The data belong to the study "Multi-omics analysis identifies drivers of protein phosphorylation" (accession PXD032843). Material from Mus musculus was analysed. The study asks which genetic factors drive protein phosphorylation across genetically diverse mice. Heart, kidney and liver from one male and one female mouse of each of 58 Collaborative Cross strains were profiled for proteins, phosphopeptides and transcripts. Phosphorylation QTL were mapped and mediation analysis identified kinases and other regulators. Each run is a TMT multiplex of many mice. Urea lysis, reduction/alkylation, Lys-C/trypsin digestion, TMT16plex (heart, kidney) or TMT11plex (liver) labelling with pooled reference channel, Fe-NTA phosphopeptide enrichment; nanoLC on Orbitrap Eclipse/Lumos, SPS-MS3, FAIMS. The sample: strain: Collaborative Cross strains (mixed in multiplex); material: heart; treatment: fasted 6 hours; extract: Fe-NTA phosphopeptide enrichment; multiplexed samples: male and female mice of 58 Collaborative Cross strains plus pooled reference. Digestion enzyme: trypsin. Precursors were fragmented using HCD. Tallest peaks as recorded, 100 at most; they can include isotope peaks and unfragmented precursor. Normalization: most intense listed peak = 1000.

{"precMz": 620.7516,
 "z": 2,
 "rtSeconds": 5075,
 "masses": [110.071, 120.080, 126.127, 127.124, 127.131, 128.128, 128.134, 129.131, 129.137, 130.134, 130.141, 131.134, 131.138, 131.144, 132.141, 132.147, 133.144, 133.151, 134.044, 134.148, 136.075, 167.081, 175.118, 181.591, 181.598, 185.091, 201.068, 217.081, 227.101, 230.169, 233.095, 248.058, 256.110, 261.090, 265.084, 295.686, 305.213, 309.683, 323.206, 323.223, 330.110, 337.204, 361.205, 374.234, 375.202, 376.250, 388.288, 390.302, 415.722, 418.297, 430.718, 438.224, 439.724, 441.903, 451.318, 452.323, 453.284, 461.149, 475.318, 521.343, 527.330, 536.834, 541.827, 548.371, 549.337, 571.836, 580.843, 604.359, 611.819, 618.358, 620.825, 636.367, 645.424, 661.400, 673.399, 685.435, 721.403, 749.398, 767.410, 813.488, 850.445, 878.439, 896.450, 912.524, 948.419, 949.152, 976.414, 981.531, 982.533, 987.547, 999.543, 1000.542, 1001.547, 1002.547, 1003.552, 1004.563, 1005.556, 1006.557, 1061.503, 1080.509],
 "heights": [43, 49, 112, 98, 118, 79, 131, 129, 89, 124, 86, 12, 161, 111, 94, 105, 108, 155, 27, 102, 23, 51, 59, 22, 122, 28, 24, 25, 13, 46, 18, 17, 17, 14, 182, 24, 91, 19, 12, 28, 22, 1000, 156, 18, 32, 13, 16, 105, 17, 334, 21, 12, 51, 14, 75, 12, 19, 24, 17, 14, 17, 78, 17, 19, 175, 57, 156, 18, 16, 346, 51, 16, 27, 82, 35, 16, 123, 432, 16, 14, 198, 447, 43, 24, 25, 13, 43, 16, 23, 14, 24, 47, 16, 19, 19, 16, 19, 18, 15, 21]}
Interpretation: [TMTpro]-LMS[Phospho]MEMD
Est. probability: 0.99
Could also be: none
Mods: a TMTpro tag on the N-terminus and phosphorylation on S3
Bonds covered: 3 of 6
Protein's organism: Mus musculus
Precursor neutral mass: 1239.489 Da
Residues the ladder does not order: S3-E5, M6-D7
Fragment matches: 126.127 is reporter ion | 127.124 is reporter ion | 127.131 is reporter ion | 128.128 is reporter ion | 128.134 is reporter ion | 129.131 is reporter ion | 129.137 is reporter ion | 130.134 is reporter ion | 130.141 is reporter ion | 131.134 is reporter ion | 131.138 is reporter ion | 131.144 is reporter ion | 132.141 is reporter ion | 132.147 is reporter ion | 133.144 is reporter ion | 133.151 is reporter ion | 134.148 is reporter ion | 265.084 is y2 | 305.213 is cleaved tag | 390.302 is a1 | 418.297 is b1 | 521.343 is a2 | 549.337 is b2 | 618.358 is b3-H3PO4 | 749.398 is b4-H3PO4 | 878.439 is b5-H3PO4 | 976.414 is b5